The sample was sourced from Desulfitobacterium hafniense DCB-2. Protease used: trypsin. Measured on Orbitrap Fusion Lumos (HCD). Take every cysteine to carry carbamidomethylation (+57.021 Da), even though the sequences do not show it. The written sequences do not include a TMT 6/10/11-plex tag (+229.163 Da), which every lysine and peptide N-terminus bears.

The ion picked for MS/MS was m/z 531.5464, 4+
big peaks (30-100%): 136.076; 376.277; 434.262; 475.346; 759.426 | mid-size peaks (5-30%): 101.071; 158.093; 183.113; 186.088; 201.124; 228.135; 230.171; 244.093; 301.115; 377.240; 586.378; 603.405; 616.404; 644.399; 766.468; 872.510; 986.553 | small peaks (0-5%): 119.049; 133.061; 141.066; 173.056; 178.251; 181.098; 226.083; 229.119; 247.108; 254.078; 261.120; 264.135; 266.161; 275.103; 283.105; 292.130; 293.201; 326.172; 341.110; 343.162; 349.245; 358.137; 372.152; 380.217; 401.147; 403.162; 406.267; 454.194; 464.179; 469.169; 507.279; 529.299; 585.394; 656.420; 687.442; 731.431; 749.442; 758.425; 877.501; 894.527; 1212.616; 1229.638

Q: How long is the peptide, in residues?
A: 15 residues long.

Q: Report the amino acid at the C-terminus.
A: That is lysine (K).

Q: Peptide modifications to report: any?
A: None.

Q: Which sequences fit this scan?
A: FGPLDLNAGDQYQVK, almost certain, 99%

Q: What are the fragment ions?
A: b5 at 759.426; b2 at 434.262; y1 at 376.277; y2 at 475.346; Y immonium at 136.076; y3 at 603.405; intact tag at 230.171; b4 at 644.399; y3-NH3 at 586.378; y4 at 766.468; b1 at 377.240; b6 at 872.510; a4 at 616.404; int. DQ at 244.093; int. LD-CO at 201.124; Q immonium at 101.071; b7 at 986.553; int. NA at 186.088; int. GDQ at 301.115; int. NA-CO at 158.093; int. LN at 228.135; a1 at 349.245; int. QY at 292.130; int. GD at 173.056; int. NAGD at 358.137; b10 at 1229.638; y5-NH3 at 877.501; int. AGDQ at 372.152; int. LD at 229.119; a5 at 731.431; int. PLD at 326.172; y3-H2O at 585.394; a2 at 406.267; int. DLN at 343.162; y5 at 894.527; int. QY-CO at 264.135; y4-NH3 at 749.442; b10-NH3 at 1212.616; int. GDQY at 464.179

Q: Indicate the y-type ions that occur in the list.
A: y1, y2, y3, y4 and y5.